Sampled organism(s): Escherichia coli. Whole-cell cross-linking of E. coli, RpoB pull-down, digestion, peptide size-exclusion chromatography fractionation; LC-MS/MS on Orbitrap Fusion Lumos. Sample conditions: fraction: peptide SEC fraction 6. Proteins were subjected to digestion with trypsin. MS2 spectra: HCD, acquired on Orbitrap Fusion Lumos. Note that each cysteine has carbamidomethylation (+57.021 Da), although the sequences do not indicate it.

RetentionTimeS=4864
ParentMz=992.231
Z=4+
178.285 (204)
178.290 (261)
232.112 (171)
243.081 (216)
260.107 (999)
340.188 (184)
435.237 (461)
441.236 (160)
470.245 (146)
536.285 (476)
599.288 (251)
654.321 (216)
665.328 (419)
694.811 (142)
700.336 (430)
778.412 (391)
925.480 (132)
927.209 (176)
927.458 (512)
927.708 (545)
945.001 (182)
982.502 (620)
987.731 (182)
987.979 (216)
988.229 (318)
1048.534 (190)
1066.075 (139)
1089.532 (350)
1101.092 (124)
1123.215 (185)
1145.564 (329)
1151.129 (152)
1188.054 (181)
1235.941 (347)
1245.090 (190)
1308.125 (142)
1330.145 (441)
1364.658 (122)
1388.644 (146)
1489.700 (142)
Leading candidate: unknown